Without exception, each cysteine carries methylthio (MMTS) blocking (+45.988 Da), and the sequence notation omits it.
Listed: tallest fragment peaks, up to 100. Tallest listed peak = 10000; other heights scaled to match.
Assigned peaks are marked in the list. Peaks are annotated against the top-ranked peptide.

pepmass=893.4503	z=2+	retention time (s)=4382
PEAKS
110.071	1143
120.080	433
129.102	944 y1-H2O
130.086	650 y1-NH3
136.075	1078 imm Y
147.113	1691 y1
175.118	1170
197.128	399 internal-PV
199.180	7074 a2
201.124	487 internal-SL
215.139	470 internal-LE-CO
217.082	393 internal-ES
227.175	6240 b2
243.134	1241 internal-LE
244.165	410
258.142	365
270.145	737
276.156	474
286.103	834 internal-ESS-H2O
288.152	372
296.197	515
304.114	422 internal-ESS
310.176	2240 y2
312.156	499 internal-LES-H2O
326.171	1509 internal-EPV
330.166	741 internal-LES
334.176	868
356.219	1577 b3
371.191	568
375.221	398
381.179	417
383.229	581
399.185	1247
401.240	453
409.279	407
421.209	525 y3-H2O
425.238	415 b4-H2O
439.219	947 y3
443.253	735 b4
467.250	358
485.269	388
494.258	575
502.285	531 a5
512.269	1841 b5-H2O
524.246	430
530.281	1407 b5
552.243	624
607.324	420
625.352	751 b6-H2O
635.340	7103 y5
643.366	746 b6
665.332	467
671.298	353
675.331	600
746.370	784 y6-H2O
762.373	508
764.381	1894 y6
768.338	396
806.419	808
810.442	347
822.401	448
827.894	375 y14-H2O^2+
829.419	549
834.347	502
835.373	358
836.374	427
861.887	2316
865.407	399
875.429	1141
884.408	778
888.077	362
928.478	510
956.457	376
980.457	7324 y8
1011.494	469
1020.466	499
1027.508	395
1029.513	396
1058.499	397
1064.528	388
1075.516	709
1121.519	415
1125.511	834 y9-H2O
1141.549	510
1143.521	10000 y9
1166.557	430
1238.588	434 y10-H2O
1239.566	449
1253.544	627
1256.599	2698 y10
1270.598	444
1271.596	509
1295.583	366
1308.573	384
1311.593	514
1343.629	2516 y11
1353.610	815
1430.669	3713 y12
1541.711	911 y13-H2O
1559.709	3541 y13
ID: ILESSLYSEEPVEYK (near certain, 99%)
Monoisotopic mass: 1784.8720 Da | Error: +7.9 ppm | Matched intensity: 70% | Bonds covered: 11 of 14 | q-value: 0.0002 | Protein's organism: Rattus norvegicus | Measured neutral mass: 1784.886 Da

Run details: Taxonomy: Rattus norvegicus. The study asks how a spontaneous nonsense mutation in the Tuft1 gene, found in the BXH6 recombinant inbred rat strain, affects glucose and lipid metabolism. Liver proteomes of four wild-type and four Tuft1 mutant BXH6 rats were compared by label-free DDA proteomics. Proteins were digested with trypsin. The fragmentation method was HCD, and the measurements were made on Orbitrap Exploris 480.